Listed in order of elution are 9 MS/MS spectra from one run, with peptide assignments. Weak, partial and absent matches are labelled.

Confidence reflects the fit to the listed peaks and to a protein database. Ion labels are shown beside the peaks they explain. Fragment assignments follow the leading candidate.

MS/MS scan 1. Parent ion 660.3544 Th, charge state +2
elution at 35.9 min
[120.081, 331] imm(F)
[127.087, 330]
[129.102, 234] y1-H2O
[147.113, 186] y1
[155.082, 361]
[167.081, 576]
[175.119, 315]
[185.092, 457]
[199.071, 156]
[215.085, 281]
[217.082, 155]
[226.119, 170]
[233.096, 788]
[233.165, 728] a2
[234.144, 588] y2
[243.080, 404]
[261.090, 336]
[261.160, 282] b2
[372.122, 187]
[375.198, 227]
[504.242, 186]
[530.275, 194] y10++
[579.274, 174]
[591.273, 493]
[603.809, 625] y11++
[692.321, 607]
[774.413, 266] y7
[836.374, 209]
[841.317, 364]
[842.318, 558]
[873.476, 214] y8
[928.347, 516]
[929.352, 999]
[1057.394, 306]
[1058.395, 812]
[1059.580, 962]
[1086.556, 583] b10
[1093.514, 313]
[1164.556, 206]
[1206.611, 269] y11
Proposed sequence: IFGEVARPTDSK 0.99
Formula: C58H94N16O19
Monoisotopic mass: 1318.6881 Da
Species: Rattus norvegicus
Probable co-eluting peptide: EMESC(+45.99)TSEAER (2+), giving y1 175.119 | b2 261.090 | y3 375.198 | y4 504.242 | y5 591.273 | y6 692.321 | y7 841.317 | y8 928.347 | y9 1057.394

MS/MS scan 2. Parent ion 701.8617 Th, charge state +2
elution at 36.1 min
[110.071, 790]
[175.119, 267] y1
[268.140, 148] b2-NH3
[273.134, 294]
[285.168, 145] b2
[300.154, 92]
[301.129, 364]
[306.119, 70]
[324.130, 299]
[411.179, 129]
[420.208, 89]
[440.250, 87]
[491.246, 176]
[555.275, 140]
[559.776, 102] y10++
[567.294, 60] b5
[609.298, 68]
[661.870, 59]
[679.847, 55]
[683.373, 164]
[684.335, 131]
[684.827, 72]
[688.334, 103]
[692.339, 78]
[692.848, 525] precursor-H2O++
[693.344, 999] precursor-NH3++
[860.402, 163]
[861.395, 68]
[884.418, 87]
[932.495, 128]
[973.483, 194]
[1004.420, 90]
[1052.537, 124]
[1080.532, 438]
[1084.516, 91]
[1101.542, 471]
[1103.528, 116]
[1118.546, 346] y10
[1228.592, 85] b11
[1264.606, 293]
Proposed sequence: QRPGQQIATC(+45.99)VR 0.90
Formula: C56H99N21O17S2
Monoisotopic mass: 1401.6969 Da
Probable co-eluting peptide: HYQINQQWER (2+), giving b2 301.129 | y6 860.402 | y7 973.483 | y8 1101.542 | y9 1264.606

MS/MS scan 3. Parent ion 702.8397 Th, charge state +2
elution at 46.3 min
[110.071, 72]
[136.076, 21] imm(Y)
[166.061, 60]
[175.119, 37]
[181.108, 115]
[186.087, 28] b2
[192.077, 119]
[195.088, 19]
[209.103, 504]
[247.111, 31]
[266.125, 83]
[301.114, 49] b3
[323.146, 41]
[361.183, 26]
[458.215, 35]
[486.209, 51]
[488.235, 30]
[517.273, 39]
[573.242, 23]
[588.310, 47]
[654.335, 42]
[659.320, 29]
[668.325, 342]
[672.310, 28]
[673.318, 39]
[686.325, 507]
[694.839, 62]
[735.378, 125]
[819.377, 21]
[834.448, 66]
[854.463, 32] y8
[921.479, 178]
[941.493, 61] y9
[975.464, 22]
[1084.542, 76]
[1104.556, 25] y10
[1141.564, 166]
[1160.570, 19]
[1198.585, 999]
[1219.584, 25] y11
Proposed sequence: ANDYSTVYSASVK 0.90
Formula: C61H93N15O23
Monoisotopic mass: 1403.6569 Da

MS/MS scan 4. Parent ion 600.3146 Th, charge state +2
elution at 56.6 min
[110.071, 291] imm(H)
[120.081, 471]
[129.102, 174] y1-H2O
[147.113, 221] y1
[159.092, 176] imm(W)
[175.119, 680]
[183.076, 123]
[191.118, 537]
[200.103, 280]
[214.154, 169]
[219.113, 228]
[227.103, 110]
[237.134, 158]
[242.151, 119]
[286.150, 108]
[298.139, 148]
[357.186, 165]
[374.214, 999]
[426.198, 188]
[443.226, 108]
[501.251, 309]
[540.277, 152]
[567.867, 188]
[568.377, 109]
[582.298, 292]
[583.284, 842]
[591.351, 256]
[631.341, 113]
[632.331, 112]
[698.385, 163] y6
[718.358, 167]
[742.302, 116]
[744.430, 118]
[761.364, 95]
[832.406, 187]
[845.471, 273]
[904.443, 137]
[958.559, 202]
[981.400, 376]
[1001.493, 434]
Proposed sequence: DSWIHITEAK 0.60

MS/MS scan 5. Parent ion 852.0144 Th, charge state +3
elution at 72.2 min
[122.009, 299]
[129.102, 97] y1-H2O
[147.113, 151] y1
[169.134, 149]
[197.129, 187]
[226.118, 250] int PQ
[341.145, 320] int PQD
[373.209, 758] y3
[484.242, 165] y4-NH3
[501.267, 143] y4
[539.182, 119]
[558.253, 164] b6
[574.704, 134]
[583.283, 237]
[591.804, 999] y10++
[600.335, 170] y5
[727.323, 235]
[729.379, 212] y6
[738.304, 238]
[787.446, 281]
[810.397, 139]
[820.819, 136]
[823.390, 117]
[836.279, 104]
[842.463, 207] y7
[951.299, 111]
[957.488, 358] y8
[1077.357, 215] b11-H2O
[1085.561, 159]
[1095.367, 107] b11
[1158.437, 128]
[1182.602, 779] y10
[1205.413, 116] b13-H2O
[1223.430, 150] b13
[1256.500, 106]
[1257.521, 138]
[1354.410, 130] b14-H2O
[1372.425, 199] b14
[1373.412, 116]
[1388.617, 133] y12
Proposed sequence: PSGTSQC(+45.99)EDGSAGC(+45.99)PQDLEVQPEK 0.99
Formula: C100H160N28O42S4
Monoisotopic mass: 2553.0128 Da
Species: Rattus norvegicus

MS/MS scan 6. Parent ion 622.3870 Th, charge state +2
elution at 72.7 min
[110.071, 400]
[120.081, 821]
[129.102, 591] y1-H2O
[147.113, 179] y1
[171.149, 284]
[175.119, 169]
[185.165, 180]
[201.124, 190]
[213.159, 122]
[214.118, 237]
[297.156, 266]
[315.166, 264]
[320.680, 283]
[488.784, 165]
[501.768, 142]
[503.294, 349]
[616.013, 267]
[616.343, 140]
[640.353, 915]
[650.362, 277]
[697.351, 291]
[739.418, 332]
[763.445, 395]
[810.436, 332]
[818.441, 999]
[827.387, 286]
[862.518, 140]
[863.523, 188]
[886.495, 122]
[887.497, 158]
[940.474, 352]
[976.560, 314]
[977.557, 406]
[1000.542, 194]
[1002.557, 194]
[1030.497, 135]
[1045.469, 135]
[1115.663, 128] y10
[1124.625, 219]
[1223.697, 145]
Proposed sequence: KLDLSILVTNK 0.60 or KTLVGRIGPFR 0.10
Probable co-eluting peptide: APIRPDIVNFVHTNLR (3+), giving y1 175.119 | y4 503.294 | y5 640.353 | b6 650.362 | y6 739.418 | b7 763.445 | b8 862.518 | y7 886.495 | b9 976.560

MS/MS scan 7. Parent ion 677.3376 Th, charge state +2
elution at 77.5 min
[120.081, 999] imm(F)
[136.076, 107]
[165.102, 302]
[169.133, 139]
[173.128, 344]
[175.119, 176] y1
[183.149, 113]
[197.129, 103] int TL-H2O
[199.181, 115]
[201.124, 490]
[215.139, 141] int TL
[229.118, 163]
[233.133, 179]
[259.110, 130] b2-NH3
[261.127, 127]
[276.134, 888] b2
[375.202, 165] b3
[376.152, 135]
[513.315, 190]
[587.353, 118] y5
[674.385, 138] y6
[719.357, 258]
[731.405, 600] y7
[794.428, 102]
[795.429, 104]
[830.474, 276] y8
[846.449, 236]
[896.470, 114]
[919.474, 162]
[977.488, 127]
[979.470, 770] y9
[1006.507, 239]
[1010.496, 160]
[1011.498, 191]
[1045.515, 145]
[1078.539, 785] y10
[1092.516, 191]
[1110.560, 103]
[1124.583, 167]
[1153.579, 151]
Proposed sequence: FQVC(+45.99)VGSPTTLR 0.99
Formula: C58H96N16O17S2
Monoisotopic mass: 1352.6581 Da
Species: Rattus norvegicus

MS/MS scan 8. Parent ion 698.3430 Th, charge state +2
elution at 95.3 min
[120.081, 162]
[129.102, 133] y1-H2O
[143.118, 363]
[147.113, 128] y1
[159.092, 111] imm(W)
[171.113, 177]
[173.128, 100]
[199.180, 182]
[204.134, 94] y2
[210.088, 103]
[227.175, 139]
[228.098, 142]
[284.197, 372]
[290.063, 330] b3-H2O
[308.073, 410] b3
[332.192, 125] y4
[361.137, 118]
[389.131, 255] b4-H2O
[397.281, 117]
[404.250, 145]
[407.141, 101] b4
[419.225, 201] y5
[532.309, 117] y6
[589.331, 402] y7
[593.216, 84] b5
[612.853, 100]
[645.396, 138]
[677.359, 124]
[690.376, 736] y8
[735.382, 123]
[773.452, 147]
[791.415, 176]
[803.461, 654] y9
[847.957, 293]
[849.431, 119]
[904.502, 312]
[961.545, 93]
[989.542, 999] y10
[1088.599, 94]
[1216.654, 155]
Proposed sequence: GC(+45.99)TVWLTGLSGAGK 0.99
Formula: C60H98N16O18S2
Monoisotopic mass: 1394.6686 Da
Probable co-eluting peptide: GLILLIDHSQDIQLQSGLK (3+), giving b2 171.113 | b3 284.197 | b4 397.281 | y4 404.250 | y6 645.396 | y7 773.452 | y11 1216.654

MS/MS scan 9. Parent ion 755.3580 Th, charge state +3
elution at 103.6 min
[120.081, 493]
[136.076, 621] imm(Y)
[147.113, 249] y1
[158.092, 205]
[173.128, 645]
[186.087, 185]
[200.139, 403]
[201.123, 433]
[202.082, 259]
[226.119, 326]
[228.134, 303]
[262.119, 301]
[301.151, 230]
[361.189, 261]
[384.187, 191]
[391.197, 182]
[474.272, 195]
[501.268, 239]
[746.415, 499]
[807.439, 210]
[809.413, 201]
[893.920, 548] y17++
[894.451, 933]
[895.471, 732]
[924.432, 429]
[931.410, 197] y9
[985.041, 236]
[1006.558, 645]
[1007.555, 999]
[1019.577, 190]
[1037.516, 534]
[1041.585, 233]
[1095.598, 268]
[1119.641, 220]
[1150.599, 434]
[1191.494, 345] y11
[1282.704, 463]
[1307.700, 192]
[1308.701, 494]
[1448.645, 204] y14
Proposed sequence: TGVGYPQLSAVMEC(+45.99)ADAAHGLK 0.60

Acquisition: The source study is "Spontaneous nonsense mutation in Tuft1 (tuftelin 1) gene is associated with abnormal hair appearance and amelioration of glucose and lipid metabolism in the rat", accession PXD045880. The sample is from Rattus norvegicus. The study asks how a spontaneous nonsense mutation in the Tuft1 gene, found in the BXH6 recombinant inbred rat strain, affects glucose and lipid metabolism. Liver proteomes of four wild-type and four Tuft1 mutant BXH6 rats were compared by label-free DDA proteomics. Sample conditions: strain: BXH6 recombinant inbred; material: liver; genotype: wild type. Protein cleavage by trypsin. The instrument in this experiment was Orbitrap Exploris 480; ions were fragmented by HCD.